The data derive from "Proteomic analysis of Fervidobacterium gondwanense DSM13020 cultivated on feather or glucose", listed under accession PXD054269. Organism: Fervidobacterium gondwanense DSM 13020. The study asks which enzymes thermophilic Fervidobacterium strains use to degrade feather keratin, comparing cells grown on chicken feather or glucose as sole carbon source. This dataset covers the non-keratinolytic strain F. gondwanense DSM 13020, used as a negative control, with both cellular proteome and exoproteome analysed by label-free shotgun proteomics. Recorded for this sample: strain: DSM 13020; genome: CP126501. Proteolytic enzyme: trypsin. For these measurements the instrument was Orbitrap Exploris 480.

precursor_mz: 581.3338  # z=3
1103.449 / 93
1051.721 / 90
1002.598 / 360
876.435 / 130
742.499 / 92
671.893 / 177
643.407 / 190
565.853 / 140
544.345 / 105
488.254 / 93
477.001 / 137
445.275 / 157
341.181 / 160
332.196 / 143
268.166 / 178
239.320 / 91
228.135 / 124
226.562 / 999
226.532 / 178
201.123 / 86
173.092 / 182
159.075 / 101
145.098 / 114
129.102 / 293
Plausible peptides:
#1 ATLNPDKPYVVVLGGAK: secure, 99%
Mods: none; Chemical formula: C80H132N20O23; Theoretical neutral mass: 1740.9774 Da; Matched intensity: 55%; Protein's organism: Fervidobacterium gondwanense; Order not shown by the fragments: A1-T2, L3-N4, P5-D6, P8-V10, G14-K17
Ions assigned: y1-H2O+ at 129.102, a2+ at 145.098, b2+ at 173.092, y2-NH3+ at 201.123, int(LN) at 228.135, b3-H2O+ at 268.166, y4+ at 332.196, int(PDK) at 341.181, y5+ at 445.275, y6+ at 544.345, y11++ at 565.853, y7+ at 643.407, y13++ at 671.893, y10+ at 1002.598